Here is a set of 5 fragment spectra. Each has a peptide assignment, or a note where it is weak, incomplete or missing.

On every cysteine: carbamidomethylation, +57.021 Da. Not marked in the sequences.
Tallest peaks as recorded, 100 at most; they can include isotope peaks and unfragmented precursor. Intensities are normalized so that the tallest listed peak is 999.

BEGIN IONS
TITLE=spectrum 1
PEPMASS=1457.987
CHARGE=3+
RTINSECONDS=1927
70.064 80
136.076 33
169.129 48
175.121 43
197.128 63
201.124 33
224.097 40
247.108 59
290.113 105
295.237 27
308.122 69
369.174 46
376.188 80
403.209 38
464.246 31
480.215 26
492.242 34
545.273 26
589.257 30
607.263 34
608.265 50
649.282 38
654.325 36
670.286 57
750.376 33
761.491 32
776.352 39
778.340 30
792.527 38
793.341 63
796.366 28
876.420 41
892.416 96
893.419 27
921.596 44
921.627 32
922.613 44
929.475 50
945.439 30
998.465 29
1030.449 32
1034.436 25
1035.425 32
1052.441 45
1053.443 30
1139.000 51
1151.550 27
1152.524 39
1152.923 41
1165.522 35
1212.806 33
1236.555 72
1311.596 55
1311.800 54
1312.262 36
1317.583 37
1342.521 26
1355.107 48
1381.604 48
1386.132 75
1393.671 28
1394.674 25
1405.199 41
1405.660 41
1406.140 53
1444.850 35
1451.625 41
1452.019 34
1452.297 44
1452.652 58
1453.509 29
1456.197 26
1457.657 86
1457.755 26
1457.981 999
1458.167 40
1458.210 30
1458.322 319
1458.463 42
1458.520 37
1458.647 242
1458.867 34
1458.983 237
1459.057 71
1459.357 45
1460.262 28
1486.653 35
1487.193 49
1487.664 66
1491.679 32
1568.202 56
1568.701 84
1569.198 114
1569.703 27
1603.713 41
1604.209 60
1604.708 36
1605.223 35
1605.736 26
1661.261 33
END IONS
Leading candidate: GYSLADWVCLAYYTSGFNTAAVDHEADGSTNNGIFQVNSR picked at isotope +1
Confidence in the match: 85%
Elemental formula: C191H276N52O65S | Observed mass: 4370.939 Da (M+1 peak)
Annotation: 136.076 imm(Y), 175.121 y1+, 290.113 b3-H2O+, 308.122 b3+, 376.188 y3+, 464.246 a5+, 492.242 b5+, 589.257 b6-H2O+, 607.263 b6+, 608.265 b6+ M+1, 750.376 y6+, 793.341 b7+, 892.416 b8+, 893.419 b8+ M+1, 1030.449 y19++, 1034.436 b9-H2O+, 1052.441 b9+, 1053.443 b9+ M+1, 1165.522 b10+, 1236.555 b11+, 1381.604 b12-H2O+, 1393.671 y13+, 1394.674 y13+ M+1, 1451.625 precursor-H2O+++, 1457.657 precursor+++, 1457.981 precursor+++ M+1, 1458.322 precursor+++ M+2, 1458.647 precursor+++ M+3, 1486.653 y28++, 1491.679 y14-NH3+, 1568.202 y29++, 1568.701 y29++ M+1, 1569.198 y29++ M+2, 1569.703 y29++ M+3, 1603.713 y30++, 1604.209 y30++ M+1, 1604.708 y30++ M+2, 1605.223 y30++ M+3

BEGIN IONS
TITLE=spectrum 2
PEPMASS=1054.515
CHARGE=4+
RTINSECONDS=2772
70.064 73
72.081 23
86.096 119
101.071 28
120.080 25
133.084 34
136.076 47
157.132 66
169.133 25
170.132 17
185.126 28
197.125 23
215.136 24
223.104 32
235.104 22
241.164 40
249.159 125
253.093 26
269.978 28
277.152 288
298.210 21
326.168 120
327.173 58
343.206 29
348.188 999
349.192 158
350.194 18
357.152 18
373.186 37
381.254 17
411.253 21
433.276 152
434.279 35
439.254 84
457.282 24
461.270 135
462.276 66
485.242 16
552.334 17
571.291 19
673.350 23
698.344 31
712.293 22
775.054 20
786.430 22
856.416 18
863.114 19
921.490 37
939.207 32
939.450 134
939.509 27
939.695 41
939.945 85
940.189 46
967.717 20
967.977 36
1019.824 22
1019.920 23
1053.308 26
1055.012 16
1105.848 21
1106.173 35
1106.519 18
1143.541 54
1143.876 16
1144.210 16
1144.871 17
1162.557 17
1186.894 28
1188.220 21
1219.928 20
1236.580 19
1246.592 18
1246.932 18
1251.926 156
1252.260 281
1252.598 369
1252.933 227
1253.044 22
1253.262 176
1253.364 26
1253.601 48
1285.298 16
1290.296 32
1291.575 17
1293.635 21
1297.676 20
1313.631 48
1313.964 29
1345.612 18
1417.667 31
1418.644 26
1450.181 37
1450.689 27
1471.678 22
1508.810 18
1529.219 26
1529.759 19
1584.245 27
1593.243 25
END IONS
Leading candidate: IYAIPVEIMQGTGEELFDHIVSCISDFLDYMGIKGPR picked at isotope +1
Confidence in the match: 30%
Also possible: IYAIPVEIMQ(+0.98)GTGEELFDHIVSCISDFLDYMGIKGPR (prob. 20%)
Either deamidation, or the instrument picked a heavier isotope.
Observed mass: 4214.031 Da (M+1 peak)
Annotation for the leading candidate: 70.064 imm(P), 72.081 imm(V), 86.096 imm(L/I), 101.071 imm(Q), 120.080 imm(F), 136.076 imm(Y), 157.132 int AI-CO, 169.133 int PV-CO, 185.126 int AI, 197.125 int PV, 235.104 int YA, 249.159 a2+, 253.093 int DH, 277.152 b2+, 326.168 int PVE, 327.173 int PVE M+1, 348.188 b3+, 349.192 b3+ M+1, 350.194 b3+ M+2, 373.186 int IMQ, 433.276 a4+, 434.279 a4+ M+1, 439.254 int IPVE, 457.282 y4+, 461.270 b4+, 462.276 b4+ M+1, 698.344 int PVEIMQ, 786.430 b7+, 921.490 y8+, 1105.848 y29+++, 1106.173 y29+++ M+1, 1143.541 y30+++, 1143.876 y30+++ M+1, 1144.210 y30+++ M+2, 1251.926 y33+++, 1252.260 y33+++ M+1, 1252.598 y33+++ M+2, 1252.933 y33+++ M+3, 1584.245 y28-NH3++

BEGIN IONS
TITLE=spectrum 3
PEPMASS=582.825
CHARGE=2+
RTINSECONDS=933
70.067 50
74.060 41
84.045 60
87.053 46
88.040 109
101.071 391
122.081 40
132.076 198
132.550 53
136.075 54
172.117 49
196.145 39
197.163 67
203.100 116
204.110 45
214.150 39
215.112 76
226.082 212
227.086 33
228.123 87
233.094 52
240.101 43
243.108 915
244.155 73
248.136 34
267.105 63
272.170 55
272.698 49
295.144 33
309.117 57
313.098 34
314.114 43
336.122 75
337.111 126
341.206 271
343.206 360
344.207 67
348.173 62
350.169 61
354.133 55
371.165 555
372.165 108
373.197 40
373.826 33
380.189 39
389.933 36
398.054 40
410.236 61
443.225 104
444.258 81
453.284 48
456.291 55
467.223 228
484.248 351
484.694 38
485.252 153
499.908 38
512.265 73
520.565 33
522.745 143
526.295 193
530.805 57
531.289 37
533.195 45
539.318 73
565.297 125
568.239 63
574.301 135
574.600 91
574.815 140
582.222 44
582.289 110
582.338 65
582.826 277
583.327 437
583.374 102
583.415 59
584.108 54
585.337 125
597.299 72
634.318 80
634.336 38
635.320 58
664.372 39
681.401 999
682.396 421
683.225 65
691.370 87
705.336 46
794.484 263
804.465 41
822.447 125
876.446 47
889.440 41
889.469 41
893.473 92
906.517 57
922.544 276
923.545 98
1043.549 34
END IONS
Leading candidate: none found
Observed mass: 1163.635 Da

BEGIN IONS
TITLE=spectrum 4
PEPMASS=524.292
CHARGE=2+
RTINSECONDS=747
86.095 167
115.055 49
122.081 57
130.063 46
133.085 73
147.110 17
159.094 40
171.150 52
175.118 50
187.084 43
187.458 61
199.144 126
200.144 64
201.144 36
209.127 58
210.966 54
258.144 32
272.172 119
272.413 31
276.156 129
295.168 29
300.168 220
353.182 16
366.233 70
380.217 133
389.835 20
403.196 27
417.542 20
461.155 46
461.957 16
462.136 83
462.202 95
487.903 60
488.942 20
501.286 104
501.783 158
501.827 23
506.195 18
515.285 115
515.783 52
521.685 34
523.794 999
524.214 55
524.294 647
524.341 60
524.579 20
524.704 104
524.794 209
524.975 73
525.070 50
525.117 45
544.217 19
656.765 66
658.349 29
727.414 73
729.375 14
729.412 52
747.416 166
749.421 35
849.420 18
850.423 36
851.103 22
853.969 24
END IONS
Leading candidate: WIKETIEK picked at isotope +1
Confidence in the match: 85%
Elemental formula: C49H79N11O14 | Observed mass: 1046.569 Da (M+1 peak)
Annotation: 86.095 imm(L/I), 147.110 y1+, 258.144 y2-H2O+, 272.172 a2+, 276.156 y2+, 300.168 b2+, 515.285 precursor-NH3++, 515.783 precursor-NH3++ M+1, 523.794 precursor++, 524.294 precursor++ M+1, 658.349 b5+, 729.412 y6-H2O+, 747.416 y6+

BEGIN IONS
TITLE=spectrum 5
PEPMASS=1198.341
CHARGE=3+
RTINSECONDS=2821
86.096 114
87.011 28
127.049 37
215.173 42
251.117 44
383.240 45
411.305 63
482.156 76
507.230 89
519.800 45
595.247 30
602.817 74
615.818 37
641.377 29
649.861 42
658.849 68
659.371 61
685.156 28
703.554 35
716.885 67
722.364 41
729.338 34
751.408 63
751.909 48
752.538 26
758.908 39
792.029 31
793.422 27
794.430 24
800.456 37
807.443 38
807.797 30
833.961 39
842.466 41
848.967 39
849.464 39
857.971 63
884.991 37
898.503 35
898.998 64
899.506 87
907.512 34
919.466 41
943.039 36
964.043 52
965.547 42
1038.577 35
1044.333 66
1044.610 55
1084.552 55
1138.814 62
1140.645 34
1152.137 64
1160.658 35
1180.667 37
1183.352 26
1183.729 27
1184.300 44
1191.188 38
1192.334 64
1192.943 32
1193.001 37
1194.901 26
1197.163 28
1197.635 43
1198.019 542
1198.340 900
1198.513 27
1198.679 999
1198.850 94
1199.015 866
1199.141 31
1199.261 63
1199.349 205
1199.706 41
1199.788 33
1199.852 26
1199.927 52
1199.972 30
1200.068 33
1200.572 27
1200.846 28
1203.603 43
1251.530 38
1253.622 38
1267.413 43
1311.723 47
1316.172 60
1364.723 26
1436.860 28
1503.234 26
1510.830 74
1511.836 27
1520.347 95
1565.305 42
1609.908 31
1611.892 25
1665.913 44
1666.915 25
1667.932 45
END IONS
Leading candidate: no confident match
Observed mass: 3592.001 Da

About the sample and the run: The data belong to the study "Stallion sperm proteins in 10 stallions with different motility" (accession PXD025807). Species of origin: Equus caballus. The proteins underwent trypsin digestion. Dissociation method: CID.